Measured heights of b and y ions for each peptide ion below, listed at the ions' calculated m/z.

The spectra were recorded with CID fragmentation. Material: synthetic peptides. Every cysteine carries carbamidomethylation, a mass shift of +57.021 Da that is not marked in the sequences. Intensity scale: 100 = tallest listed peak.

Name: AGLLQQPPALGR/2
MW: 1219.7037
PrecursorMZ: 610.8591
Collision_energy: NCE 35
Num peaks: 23
175.1190 1 y1
232.1404 16 y2
242.1499 26 b3
305.6872 4 y6 2+
345.2245 14 y3
355.2340 26 b4
416.2616 22 y4
433.7458 8 y8 2+
483.2926 49 b5
490.2878 13 y9 2+
513.3143 24 y5
546.8298 9 y10 2+
575.3406 6 y11 2+
708.4039 7 b7
738.4257 100 y7
805.4567 1 b8
866.4843 61 y8
876.4938 10 b9
979.5684 7 y9
989.5778 21 b10
1046.5994 4 b11
1092.6523 1 y10
1149.6738 1 y11

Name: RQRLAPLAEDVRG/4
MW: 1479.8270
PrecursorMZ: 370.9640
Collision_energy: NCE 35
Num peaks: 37
143.0871 1 b2 2+
147.7609 1 b3 3+
166.1080 1 y3 2+
185.4556 4 b4 3+
209.1346 1 b5 3+
221.1377 1 b3 2+
223.6215 7 y4 2+
232.1404 10 y2
241.4855 3 b6 3+
277.6797 1 b4 2+
279.1802 11 b7 3+
285.1670 1 b2
288.1428 15 y5 2+
302.8593 25 b8 3+
313.1983 10 b5 2+
323.6614 9 y6 2+
331.2088 11 y3
345.8734 39 b9 3+
361.7246 5 b6 2+
380.2034 1 y7 2+
384.2158 4 b10 3+
399.5630 1 y11 3+
417.2386 1 b11 3+
418.2667 84 b7 2+
441.2681 1 b3
442.2492 2 y12 3+
446.2358 44 y4
453.7852 100 b8 2+
464.2484 1 y9 2+
469.2723 2 b12 3+
518.3065 13 b9 2+
520.7904 1 y10 2+
554.3521 1 b4
575.2784 17 y5
598.8409 1 y11 2+
646.3155 2 y6
703.4048 1 b12 2+

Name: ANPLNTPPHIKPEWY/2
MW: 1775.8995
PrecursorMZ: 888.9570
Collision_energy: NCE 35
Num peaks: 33
283.1401 1 b3
368.1605 7 y2
396.2242 3 b4
486.7505 1 y7 2+
497.2031 1 y3
510.2671 3 b5
528.2853 1 b10 2+
535.2769 1 y8 2+
583.8033 1 y9 2+
592.3328 2 b11 2+
594.2559 28 y4
611.3148 10 b6
691.3486 2 y11 2+
708.3675 9 b7
722.3508 22 y5
747.8906 1 y12 2+
796.4170 100 y13 2+
798.4201 14 b14 2+
805.4203 1 b8
835.4349 5 y6
853.4385 3 y14 2+
942.4792 5 b9
972.4938 4 y7
1055.5632 20 b10
1069.5465 5 y8
1166.5994 55 y9
1183.6582 30 b11
1267.6470 14 y10
1280.7109 1 b12
1381.6899 10 y11
1409.7535 4 b13
1494.7739 1 y12
1591.8268 2 y13

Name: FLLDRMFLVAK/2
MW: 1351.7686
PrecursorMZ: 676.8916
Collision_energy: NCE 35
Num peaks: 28
218.1499 16 y2
261.1598 6 b2
289.1891 1 y5 2+
317.2183 12 y3
323.1896 1 b5 2+
374.2438 2 b3
388.7098 1 b6 2+
430.3024 9 y4
432.7598 10 y7 2+
462.2440 4 b7 2+
489.2708 10 b4
490.2733 3 y8 2+
518.7861 6 b8 2+
546.8154 13 y9 2+
568.3203 3 b9 2+
577.3708 4 y5
603.3574 8 y10 2+
603.8388 8 b10 2+
645.3719 7 b5
708.4113 3 y6
776.4124 6 b6
864.5124 26 y7
923.4808 25 b7
979.5394 7 y8
1036.5648 54 b8
1092.6234 13 y9
1135.6333 100 b9
1206.6704 57 b10

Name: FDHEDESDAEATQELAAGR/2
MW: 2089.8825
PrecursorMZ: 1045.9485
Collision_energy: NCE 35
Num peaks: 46
303.1775 4 y3
374.2146 13 y4
400.1616 8 b3
458.7460 1 y9 2+
487.2987 19 y5
523.2673 3 y10 2+
523.6885 3 b9 2+
529.2042 15 b4
588.2098 1 b10 2+
616.2993 15 y12 2+
616.3413 15 y6
644.2311 19 b5
674.2522 1 b12 2+
724.3366 1 y14 2+
738.2815 1 b13 2+
744.3999 24 y7
773.2737 29 b6
781.8501 1 y15 2+
845.4476 45 y8
846.3714 14 y16 2+
859.3448 2 b15 2+
860.3057 16 b7
914.9008 100 y17 2+
916.4847 73 y9
930.3820 1 b17 2+
972.4143 5 y18 2+
975.3326 48 b8
1045.5272 1 y10
1046.3698 1 b9
1116.5643 79 y11
1175.4124 43 b10
1231.5913 32 y12
1246.4495 31 b11
1318.6233 48 y13
1347.4972 14 b12
1447.6659 28 y14
1475.5557 8 b13
1562.6929 39 y15
1604.5983 10 b14
1691.7355 18 y16
1717.6824 18 b15
1788.7195 15 b16
1828.7944 1 y17
1859.7566 12 b17
1916.7781 3 b18
1943.8213 1 y18

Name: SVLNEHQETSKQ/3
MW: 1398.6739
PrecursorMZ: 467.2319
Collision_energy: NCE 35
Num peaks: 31
138.0893 1 y2 2+
147.0764 1 y1
187.1077 7 b2
232.1292 1 y4 2+
275.1714 1 y2
296.6505 1 y5 2+
300.1918 1 b3
340.6718 1 b6 2+
360.6798 1 y6 2+
362.2034 1 y3
404.7010 1 b7 2+
414.2347 1 b4
429.2092 1 y7 2+
463.2511 1 y4
493.7305 2 y8 2+
519.7462 1 b9 2+
543.2773 1 b5
550.7520 11 y9 2+
563.2622 1 b10 2+
592.2937 1 y5
607.2940 100 y10 2+
627.3097 1 b11 2+
656.8282 1 y11 2+
680.3362 1 b6
720.3522 1 y6
808.3948 1 b7
857.4112 1 y7
937.4374 1 b8
986.4537 1 y8
1038.4851 1 b9
1125.5171 1 b10

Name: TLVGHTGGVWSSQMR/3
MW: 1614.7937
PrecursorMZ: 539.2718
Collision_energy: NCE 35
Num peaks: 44
175.1190 1 y1
215.1390 8 b2
217.6126 1 y3 2+
254.6475 1 b5 2+
261.1287 1 y4 2+
304.6447 3 y5 2+
305.1714 1 b6 2+
306.1594 4 y2
314.2074 1 b3
333.6821 1 b7 2+
362.1928 1 b8 2+
371.2289 1 b4
397.6843 33 y6 2+
411.7271 9 b9 2+
434.2180 4 y3
447.2185 1 y7 2+
475.7293 1 y8 2+
504.2400 1 y9 2+
504.7667 15 b10 2+
508.2878 1 b5
521.2501 16 y4
548.2827 6 b11 2+
554.7639 1 y10 2+
591.7988 2 b12 2+
608.2820 25 y5
609.3355 6 b6
623.2933 1 y11 2+
651.8040 10 y12 2+
655.8280 7 b13 2+
666.3569 1 b7
701.3383 100 y13 2+
721.3483 3 b14 2+
723.3784 2 b8
757.8802 1 y14 2+
794.3614 12 y6
822.4468 21 b9
893.4298 1 y7
950.4512 1 y8
1007.4727 1 y9
1008.5261 2 b10
1095.5582 1 b11
1108.5204 1 y10
1182.5902 1 b12
1310.6488 1 b13

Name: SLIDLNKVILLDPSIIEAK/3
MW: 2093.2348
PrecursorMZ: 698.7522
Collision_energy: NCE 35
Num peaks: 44
201.1234 1 b2
218.1499 2 y2
314.2074 2 b3
330.7000 1 y6 2+
347.1925 3 y3
379.2263 25 y7 2+
392.7318 1 b7 2+
429.2344 3 b4
436.7398 3 y8 2+
442.2660 3 b8 2+
460.2766 4 y4
493.2819 6 y9 2+
498.8080 13 b9 2+
542.3184 4 b5
549.8239 12 y10 2+
555.3501 37 b10 2+
573.3607 2 y5
606.3659 2 y11 2+
611.8921 38 b11 2+
656.3614 6 b6
660.3926 7 y6
669.4056 43 b12 2+
719.9476 1 y13 2+
757.4454 100 y7
761.4480 1 b14 2+
776.9691 3 y14 2+
784.4564 4 b7
817.9900 3 b15 2+
833.5111 2 y15 2+
872.4724 78 y8
874.5320 17 b16 2+
883.5247 14 b8
891.0246 11 y16 2+
939.0533 6 b17 2+
947.5666 18 y17 2+
974.5719 4 b18 2+
985.5565 29 y9
996.6088 32 b9
1098.6405 10 y10
1109.6929 20 b10
1211.7246 2 y11
1222.7770 4 b11
1310.7930 1 y12
1337.8038 6 b12

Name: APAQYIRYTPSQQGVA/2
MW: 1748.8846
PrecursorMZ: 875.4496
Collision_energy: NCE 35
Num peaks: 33
368.1928 2 b4
374.2034 2 y4
482.2560 1 b8 2+
502.2620 1 y5
531.2562 2 b5
581.3062 1 b10 2+
589.2940 1 y6
610.3251 2 y11 2+
624.8222 1 b11 2+
644.3402 5 b6
686.3468 67 y7
688.8515 4 b12 2+
752.8808 22 b13 2+
755.8860 1 y13 2+
781.3915 21 b14 2+
787.3945 11 y8
791.4046 2 y14 2+
800.4413 8 b7
830.9257 100 b15 2+
839.9310 6 y15 2+
950.4578 5 y9
963.5047 10 b8
1064.5524 98 b9
1106.5588 9 y10
1161.6051 1 b10
1219.6429 6 y11
1248.6372 4 b11
1376.6957 8 b12
1382.7063 3 y12
1504.7543 1 b13
1510.7649 1 y13
1561.7758 1 b14
1581.8020 1 y14

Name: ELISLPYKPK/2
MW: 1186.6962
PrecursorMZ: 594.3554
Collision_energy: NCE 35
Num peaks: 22
243.1339 14 b2
244.1656 7 y2
316.6920 2 y5 2+
356.2180 4 b3
372.2605 2 y3
373.2340 2 y6 2+
416.7500 2 y7 2+
443.2500 7 b4
473.2920 19 y8 2+
521.3026 2 b9 2+
529.8340 4 y9 2+
535.3239 2 y4
556.3341 6 b5
632.3766 100 y5
653.3868 1 b6
745.4607 15 y6
816.4502 1 b7
832.4927 48 y7
944.5452 2 b8
945.5768 16 y8
1041.5979 1 b9
1058.6609 1 y9

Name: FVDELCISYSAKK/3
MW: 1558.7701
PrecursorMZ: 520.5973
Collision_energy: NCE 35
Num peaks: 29
147.1128 1 y1
217.1421 1 y4 2+
247.1441 6 b2
275.2078 1 y2
298.6738 1 y5 2+
342.1898 1 y6 2+
346.2449 1 y3
362.1711 1 b3
398.7318 1 y7 2+
433.2769 1 y4
478.7471 1 y8 2+
491.2137 1 b4
535.2892 2 y9 2+
596.3402 1 y5
599.8105 2 y10 2+
604.2977 1 b5
657.3239 100 y11 2+
683.3723 2 y6
706.8582 9 y12 2+
707.3396 9 b12 2+
764.3284 1 b6
796.4564 1 y7
877.4124 1 b7
956.4870 1 y8
964.4445 1 b8
1069.5710 1 y9
1127.5078 1 b9
1214.5398 1 b10
1285.5769 1 b11

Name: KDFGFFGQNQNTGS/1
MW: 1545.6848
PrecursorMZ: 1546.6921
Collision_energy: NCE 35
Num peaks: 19
448.2191 2 b4
506.2205 3 y5
595.2875 8 b5
620.2634 7 y6
742.3559 38 b6
748.3220 3 y7
799.3774 22 b7
805.3435 15 y8
927.4359 75 b8
952.4119 36 y9
1041.4789 72 b9
1099.4803 12 y10
1156.5018 19 y11
1169.5375 82 b10
1283.5803 93 b11
1303.5702 55 y12
1384.6281 100 b12
1418.5972 19 y13
1441.6495 68 b13

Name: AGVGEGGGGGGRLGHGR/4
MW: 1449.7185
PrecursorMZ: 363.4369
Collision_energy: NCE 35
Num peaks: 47
129.0659 4 b2
142.7451 1 y4 3+
175.1190 1 y1
180.4398 1 y5 3+
185.1033 1 y3 2+
213.6140 1 y4 2+
228.1343 9 b3
232.1404 1 y2
232.4735 1 y6 3+
251.4807 1 y7 3+
270.1561 1 y5 2+
270.4878 2 y8 3+
285.1557 2 b4
289.4950 11 y9 3+
308.5021 18 y10 3+
327.5093 14 y11 3+
346.5164 31 y12 3+
348.2066 1 y6 2+
369.1993 1 y3
376.7173 2 y7 2+
389.5306 5 y13 3+
405.2281 6 y8 2+
407.2024 1 b15 3+
408.5378 100 y14 3+
414.1983 3 b5
426.2096 1 b16 3+
426.2208 1 y4
433.7388 7 y9 2+
441.5606 48 y15 3+
456.7177 1 b12 2+
460.5677 25 y16 3+
462.2495 8 y10 2+
471.2198 1 b6
490.7603 4 y11 2+
513.2598 1 b13 2+
519.2710 49 y12 2+
528.2413 1 b7
539.3049 1 y5
541.7705 1 b14 2+
583.7923 2 y13 2+
585.2627 1 b8
610.3000 1 b15 2+
612.3030 5 y14 2+
638.8107 1 b16 2+
642.2842 1 b9
699.3057 1 b10
756.3271 1 b11

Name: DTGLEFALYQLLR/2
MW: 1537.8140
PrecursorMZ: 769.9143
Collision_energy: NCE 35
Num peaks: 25
274.1034 3 b3
288.2030 28 y2
387.1874 13 b4
401.2871 24 y3
512.3029 6 y8 2+
516.2300 28 b5
529.3456 58 y4
576.8242 1 y9 2+
633.3663 14 y10 2+
661.8770 5 y11 2+
663.2985 36 b6
692.4090 100 y5
712.4008 6 y12 2+
734.3356 39 b7
805.4930 52 y6
847.4196 53 b8
876.5302 61 y7
1010.4829 43 b9
1023.5986 91 y8
1138.5415 29 b10
1152.6411 49 y9
1251.6256 51 b11
1265.7252 1 y10
1322.7467 4 y11
1364.7096 55 b12